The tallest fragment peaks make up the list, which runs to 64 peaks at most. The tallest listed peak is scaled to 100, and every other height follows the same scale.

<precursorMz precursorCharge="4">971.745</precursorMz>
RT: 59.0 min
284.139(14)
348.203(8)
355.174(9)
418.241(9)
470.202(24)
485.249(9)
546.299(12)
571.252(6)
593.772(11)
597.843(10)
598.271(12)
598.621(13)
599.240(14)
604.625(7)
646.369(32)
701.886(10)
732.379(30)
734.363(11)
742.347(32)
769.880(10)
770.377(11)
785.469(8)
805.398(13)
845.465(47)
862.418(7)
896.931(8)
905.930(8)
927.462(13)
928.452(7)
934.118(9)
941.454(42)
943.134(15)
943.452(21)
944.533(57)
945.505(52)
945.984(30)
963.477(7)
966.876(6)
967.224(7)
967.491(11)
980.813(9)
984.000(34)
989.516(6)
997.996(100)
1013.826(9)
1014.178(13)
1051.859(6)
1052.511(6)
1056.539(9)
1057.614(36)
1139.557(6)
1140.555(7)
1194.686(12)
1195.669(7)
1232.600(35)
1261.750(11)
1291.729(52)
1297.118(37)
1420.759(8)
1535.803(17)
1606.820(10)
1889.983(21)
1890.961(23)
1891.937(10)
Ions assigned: {"y4": 418.241, "y5 +Q": 546.299, "y6 +W": 732.379, "y7 +L": 845.465, "y8 +V": 944.533, "y9 +L": 1057.614, "y10 +H": 1194.686, "y10++": 597.843, "y11 +P": 1291.729, "y11++": 646.369, "y12 +E": 1420.759, "y13 +D": 1535.803, "y14 +A": 1606.820, "y16 +PW": 1889.983, "b4": 485.249, "b7 +AAD": 742.347, "b11++": 593.772, "b14++ +PLA": 734.363, "b15++ +A": 769.880, "b16++ +A": 805.398, "b17++ +N": 862.418, "b18++ +S": 905.930, "b19++ +A": 941.454, "b20++ +L": 997.996, "b22++ +PW": 1139.557, "b24++ +AD": 1232.600, "b25++ +E": 1297.118, "b28+++ +PHL": 980.813, "b29+++ +V": 1013.826, "y12-H2O++": 701.886, "b18-H2O++": 896.931, "precursor-H2O++++": 967.224, "precursor-NH3++++": 967.491, "int PW": 284.139, "int PHL": 348.203, "int PWA": 355.174, "int PWAD": 470.202, "b15++ isotope": 770.377}
Top candidate: RAAE[Carbamidomethyl]AADC[Carbamidomethyl]AGRPLAAANSALPWADEPHLVLWQAATR
Confidence in the match: 25%
Next best: [Carbamidomethyl]-RAAEAADC[Carbamidomethyl]AGRPLAAANSALPWADEPHLVLWQAATR - 25%
Neutral mass: 3882.951 Da

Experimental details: The biological material was derived from Streptomyces peucetius subsp. caesius. Proteolytic enzyme: trypsin. Instrument = Q Exactive HF; fragmentation = HCD.